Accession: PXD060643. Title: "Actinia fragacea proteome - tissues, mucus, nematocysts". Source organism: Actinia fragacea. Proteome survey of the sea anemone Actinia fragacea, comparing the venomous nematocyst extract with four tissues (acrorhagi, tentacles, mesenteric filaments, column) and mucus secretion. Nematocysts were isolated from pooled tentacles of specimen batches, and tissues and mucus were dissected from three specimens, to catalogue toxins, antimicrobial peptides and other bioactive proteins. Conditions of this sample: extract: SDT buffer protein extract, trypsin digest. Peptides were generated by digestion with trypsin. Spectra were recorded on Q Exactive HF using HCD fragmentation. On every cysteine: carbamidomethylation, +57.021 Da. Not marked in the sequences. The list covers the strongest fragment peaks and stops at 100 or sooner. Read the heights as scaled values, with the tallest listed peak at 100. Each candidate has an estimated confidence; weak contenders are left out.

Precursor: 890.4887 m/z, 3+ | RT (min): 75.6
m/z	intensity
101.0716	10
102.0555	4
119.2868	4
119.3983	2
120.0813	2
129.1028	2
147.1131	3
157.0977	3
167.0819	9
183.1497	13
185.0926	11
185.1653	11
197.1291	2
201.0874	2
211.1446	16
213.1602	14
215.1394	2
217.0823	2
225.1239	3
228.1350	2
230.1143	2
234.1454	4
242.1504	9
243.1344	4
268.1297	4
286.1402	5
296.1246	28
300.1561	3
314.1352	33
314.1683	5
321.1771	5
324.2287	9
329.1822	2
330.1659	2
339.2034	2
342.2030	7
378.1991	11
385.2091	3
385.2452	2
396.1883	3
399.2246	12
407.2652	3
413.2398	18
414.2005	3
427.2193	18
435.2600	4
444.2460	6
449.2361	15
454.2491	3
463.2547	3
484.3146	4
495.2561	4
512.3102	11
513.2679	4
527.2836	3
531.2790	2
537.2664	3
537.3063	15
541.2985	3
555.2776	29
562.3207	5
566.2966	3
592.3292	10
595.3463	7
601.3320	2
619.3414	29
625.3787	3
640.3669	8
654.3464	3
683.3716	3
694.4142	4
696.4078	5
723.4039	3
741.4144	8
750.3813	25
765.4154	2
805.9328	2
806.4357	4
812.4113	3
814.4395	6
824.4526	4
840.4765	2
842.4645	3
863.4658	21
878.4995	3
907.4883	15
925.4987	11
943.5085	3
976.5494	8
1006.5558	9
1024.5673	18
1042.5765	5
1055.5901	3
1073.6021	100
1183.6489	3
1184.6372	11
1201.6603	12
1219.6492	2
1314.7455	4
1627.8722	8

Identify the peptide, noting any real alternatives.
1. VLEAVQTTTVPSEIQPLLMGLAGSSK	very strong, 99%

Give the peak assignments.
147.1131,y_1
234.1454,y_2
321.1771,y_3
378.1991,y_4
449.2361,y_5
225.1239,y_5++
562.3207,y_6
619.3414,y_7
750.3813,y_8
863.4658,y_9
976.5494,y_10
1073.6021,y_11
537.3063,y_11++
1201.6603,y_12
601.3320,y_12++
1314.7455,y_13
1627.8722,y_16
814.4395,y_16++
213.1602,b_2
342.2030,b_3
413.2398,b_4
512.3102,b_5
640.3669,b_6
741.4144,b_7
842.4645,b_8
943.5085,b_9
1042.5765,b_10
129.1028,y_1-H2O
1055.5901,y_11-H2O
1183.6489,y_12-H2O
1184.6372,y_12-NH3
592.3292,y_12-H2O++
805.9328,y_16-NH3++
723.4039,b_7-H2O
824.4526,b_8-H2O
925.4987,b_9-H2O
1024.5673,b_10-H2O
185.1653,a_2
385.2452,a_4
484.3146,a_5
157.0977,internal-PS-CO
167.0819,internal-PS-H2O
183.1497,internal-PL-CO
185.0926,internal-PS
197.1291,internal-VP
201.0874,internal-EA
211.1446,internal-PL
215.1394,internal-LE-CO
217.0823,internal-SE
228.1350,internal-VQ
230.1143,internal-QT
242.1504,internal-IQ
243.1344,internal-LE
296.1246,internal-PSE-H2O
300.1561,internal-EAV
314.1352,internal-PSE
324.2287,internal-PLL
329.1822,internal-VQT
330.1659,internal-SEI
339.2034,internal-IQP
385.2091,internal-TVPS
399.2246,internal-TTVP
427.2193,internal-PSEI
555.2776,internal-PSEIQ
625.3787,internal-PLLMGL
101.0716,imm(Q)
102.0555,imm(E)
806.4357,y_16-NH3++ isotope

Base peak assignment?
m/z 1073.6021 is due to y_11, that is, the last 11 residues (PLLMGLAGSSK), charge 1+.

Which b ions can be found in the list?
b2, b3, b4, b5, b6, b7, b8, b9 and b10.

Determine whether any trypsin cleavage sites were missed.
Zero.